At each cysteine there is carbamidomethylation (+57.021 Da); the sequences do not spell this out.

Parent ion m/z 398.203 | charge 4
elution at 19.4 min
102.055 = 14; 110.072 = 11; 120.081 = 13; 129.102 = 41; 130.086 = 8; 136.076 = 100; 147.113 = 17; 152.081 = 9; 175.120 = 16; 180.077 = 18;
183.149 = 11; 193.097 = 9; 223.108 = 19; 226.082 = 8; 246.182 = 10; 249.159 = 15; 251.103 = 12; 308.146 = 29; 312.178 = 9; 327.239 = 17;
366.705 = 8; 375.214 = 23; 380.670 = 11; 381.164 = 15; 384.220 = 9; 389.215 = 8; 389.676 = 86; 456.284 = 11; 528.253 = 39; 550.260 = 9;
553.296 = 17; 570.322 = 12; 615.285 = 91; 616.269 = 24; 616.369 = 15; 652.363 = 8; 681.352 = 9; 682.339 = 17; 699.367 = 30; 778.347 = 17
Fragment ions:
136.08,immonium Y
615.29,y5
389.68,y6²⁺
528.25,y4
699.37,b6
308.15,y5²⁺
223.11,internal YS-CO
778.35,y6
327.24,b3
682.34,b6-NH3
553.30,b5-NH3
175.12,y1
381.16,y6-NH3²⁺
102.06,immonium E
251.10,internal YS
570.32,b5
456.28,b4
110.07,immonium H
380.67,y6-H2O²⁺
312.18,y2
681.35,b6-H2O
Interpretation: KVVENEIYSESHR (confidence 99%)
Molecular formula: C68H108N20O24
Matched intensity: 69%
Order not shown by the fragments: K1-V3, E10-S11

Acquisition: Sample conditions: run type: standard. Ions fragmented via HCD. Origin: chemical peptide synthesis.